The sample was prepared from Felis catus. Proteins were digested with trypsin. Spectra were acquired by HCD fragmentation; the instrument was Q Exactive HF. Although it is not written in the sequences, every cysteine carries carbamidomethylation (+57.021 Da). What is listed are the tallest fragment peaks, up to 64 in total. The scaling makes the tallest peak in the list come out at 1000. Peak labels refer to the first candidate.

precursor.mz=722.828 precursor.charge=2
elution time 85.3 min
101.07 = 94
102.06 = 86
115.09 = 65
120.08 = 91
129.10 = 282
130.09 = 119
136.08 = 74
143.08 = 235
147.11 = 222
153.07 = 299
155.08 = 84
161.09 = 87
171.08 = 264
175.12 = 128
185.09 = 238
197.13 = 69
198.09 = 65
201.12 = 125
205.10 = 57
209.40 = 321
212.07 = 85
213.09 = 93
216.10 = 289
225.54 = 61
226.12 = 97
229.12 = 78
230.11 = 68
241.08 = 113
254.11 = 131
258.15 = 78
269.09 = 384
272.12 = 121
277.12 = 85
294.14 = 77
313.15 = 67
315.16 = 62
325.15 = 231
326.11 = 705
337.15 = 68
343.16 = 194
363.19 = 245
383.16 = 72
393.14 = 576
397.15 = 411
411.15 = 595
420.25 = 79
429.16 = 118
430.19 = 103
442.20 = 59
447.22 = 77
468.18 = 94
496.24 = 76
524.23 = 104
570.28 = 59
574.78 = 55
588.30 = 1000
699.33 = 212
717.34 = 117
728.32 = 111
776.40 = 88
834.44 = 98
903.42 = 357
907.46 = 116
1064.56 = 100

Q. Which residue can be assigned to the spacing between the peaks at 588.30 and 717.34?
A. Gap of 129.04 observed, consistent with residue mass 129.04 for glutamate (E).

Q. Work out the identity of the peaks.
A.
ion	m/z
y5	588.30
b4-H2O	411.15
y7	903.42
y1-H2O	129.10
y3	363.19
y1	147.11
y6-H2O	699.33
y1-NH3	130.09
b4	429.16
y6	717.34
b2	241.08
b6	728.32
b5-H2O	524.23
immonium Q	101.07
a2	213.09
immonium E	102.06
y2-H2O	258.15
internal PQS	313.15
internal EPQS	442.20

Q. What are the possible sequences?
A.
1. [Gln->pyro-Glu]-QESTLWEPQSEK - almost certain, 99%

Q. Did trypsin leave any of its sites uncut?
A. Missed sites: 0.

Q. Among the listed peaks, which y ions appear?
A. y1, y3, y5, y6 and y7.

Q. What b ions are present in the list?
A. b2, b4 and b6.

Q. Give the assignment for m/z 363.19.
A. m/z 363.19: y3, the last 3 residues (SEK), charge 1+.